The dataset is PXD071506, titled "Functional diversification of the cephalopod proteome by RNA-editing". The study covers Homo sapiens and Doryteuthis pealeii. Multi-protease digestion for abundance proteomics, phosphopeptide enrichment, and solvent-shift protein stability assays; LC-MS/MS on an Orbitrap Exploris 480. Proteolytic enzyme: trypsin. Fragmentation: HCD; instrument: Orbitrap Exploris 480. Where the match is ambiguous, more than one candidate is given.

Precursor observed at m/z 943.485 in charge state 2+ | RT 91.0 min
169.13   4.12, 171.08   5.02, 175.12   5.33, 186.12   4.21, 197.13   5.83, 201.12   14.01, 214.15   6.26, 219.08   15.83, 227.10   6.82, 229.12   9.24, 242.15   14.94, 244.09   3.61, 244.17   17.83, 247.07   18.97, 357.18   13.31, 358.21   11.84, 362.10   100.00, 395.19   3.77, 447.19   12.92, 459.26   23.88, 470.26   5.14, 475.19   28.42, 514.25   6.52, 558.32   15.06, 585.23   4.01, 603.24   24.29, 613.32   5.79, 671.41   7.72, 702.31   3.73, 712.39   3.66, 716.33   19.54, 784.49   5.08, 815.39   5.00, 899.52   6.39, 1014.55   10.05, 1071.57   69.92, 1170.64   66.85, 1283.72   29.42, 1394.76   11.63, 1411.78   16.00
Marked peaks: y2 at 244.17; y3 at 358.21; y4 at 459.26; y5 at 558.32; y6 at 671.41; y7 at 784.49; y8 at 899.52; y9 at 1014.55; y10 at 1071.57; y11 at 1170.64; y12 at 1283.72; y13 at 1411.78; b2 at 247.07; b3 at 362.10; b4 at 475.19; b5 at 603.24; b6 at 716.33; b7 at 815.39; y13-NH3 at 1394.76; b5-H2O at 585.23; a2 at 219.08; a4 at 447.19; internal VT at 201.12; internal IQ-CO at 214.15; internal DI at 229.12; internal IQ at 242.15; internal DIQ at 357.18; internal DIQI at 470.26
Likeliest peptide: DMDIQIVGDDLLVTNPK
Confidence in the match: high, 99%
Modifications: none | Formula: C81H136N20O29S | Matched intensity: 91% | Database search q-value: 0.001 | Protein match: Enolase (O02654) | Position in protein: 311-327